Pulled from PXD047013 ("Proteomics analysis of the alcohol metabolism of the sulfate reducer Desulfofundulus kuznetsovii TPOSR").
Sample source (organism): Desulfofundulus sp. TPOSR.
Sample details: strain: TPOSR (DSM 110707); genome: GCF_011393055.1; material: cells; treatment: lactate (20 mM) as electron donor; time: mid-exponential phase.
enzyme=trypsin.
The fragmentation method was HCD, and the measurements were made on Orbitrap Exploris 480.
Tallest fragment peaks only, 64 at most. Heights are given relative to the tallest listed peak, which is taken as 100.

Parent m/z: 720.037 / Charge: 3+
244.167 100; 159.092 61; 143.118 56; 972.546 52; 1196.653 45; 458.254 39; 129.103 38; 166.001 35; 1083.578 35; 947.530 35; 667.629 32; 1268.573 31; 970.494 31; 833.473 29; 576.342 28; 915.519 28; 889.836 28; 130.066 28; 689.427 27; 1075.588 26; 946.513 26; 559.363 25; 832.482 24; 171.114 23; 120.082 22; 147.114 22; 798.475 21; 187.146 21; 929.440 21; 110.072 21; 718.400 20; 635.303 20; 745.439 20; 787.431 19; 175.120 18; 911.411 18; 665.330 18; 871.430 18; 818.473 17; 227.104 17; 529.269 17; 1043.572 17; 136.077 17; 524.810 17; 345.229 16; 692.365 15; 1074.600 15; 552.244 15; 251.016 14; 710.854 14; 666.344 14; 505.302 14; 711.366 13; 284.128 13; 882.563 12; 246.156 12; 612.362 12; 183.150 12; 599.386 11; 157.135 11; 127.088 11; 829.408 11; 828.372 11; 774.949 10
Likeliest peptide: EADHVLYTWAGPEIAVASTK
How sure: confident
Monoisotopic mass: 2157.0742 Da; Intensity explained: 31%; Measured neutral mass: 2157.089 Da; Residues the ladder does not order: E1-V5, Y7-T8, V16-T19
Matched peaks:
244.167 100 <?>; 159.092 61 <y3-H2O(2+)>; 143.118 56 <?>; 972.546 52 <y10>; 1196.653 45 <?>; 458.254 39 <y9(2+)>; 129.103 38 <y1-H2O>; 166.001 35 <?>; 1083.578 35 <?>; 947.530 35 <?>; 667.629 32 <?>; 1268.573 31 <?>; 970.494 31 <y18-H2O(2+)>; 833.473 29 <?>; 576.342 28 <y6>; 915.519 28 <y9>; 889.836 28 <?>; 130.066 28 <?>; 689.427 27 <y7>; 1075.588 26 <?>; 946.513 26 <?>; 559.363 25 <?>; 832.482 24 <?>; 171.114 23 <?>; 120.082 22 <?>; 147.114 22 <y1>; 798.475 21 <?>; 187.146 21 <?>; 929.440 21 <b8>; 110.072 21 <imm(H)>; 718.400 20 <?>; 635.303 20 <?>; 745.439 20 <?>; 787.431 19 <?>; 175.120 18 <?>; 911.411 18 <?>; 665.330 18 <b6>; 871.430 18 <?>; 818.473 17 <y8>; 227.104 17 <?>; 529.269 17 <?>; 1043.572 17 <y11>; 136.077 17 <imm(Y)>; 524.810 17 <?>; 345.229 16 <?>; 692.365 15 <?>; 1074.600 15 <?>; 552.244 15 <b5>; 251.016 14 <?>; 710.854 14 <?>; 666.344 14 <?>; 505.302 14 <y5>; 711.366 13 <?>; 284.128 13 <GPE internal>; 882.563 12 <?>; 246.156 12 <?>; 612.362 12 <?>; 183.150 12 <?>; 599.386 11 <?>; 157.135 11 <?>; 127.088 11 <?>; 829.408 11 <?>; 828.372 11 <?>; 774.949 10 <?>